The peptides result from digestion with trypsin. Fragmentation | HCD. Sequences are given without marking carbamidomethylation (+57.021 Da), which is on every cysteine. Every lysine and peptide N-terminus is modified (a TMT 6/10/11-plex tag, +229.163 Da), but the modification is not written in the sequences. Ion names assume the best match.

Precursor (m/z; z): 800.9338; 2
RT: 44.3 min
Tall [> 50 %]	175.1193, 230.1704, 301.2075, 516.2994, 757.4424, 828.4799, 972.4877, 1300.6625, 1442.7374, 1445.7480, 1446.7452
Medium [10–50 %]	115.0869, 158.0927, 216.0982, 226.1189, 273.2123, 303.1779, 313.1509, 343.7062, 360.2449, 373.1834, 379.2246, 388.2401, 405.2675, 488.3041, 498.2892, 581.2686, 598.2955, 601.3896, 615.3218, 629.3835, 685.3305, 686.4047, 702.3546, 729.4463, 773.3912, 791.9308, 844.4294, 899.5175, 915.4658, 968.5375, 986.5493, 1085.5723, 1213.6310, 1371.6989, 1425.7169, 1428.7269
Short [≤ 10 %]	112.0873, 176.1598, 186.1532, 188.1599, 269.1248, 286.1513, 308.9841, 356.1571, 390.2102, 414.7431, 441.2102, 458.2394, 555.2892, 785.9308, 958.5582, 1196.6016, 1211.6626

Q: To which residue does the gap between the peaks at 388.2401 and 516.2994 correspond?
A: Gap 128.0593: glutamine (Q), residue mass 128.0586.

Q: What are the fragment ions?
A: y_10 at 972.4877, b_3 at 516.2994, whole tag at 230.1704, y_13 at 1300.6625, y_1 at 175.1193, b_7 at 828.4799, b_6 at 757.4424, b_1 at 301.2075, b_8 at 899.5175, y_11 at 1085.5723, b_2 at 388.2401, b_9 at 986.5493, b_5 at 686.4047, y_5-NH3 at 598.2955, a_3 at 488.3041, a_1 at 273.2123, b_4 at 629.3835, y_5 at 615.3218, PQ internal at 226.1189, y_8 at 844.4294, a_4 at 601.3896, y_12 at 1213.6310, y_9 at 915.4658, precursor-H2O²⁺ at 791.9308, y_7 at 773.3912, SQ internal at 216.0982, SPQ internal at 313.1509, a_6 at 729.4463, y_6 at 702.3546, y_3-NH3 at 373.1834, b_9-H2O at 968.5375, b_3-H2O at 498.2892, a_2 at 360.2449, y_6-NH3 at 685.3305, y_1-NH3 at 158.0927, y_2 at 303.1779, y_12-NH3 at 1196.6016, a_9 at 958.5582, imm R-NH3 at 112.0873, y_2-NH3 at 286.1513, y_9²⁺ at 458.2394, PQSQ internal at 441.2102, y_3 at 390.2102, b_11 at 1211.6626

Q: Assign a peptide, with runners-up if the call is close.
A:
* ASQIGAAASPQSQR, 0.99

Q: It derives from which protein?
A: pyridoxal 5'-phosphate synthase (sgll, Q9VHZ5), residues 149 to 162.

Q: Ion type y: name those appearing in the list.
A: y1, y2, y3, y5, y6, y7, y8, y9, y10, y11, y12 and y13.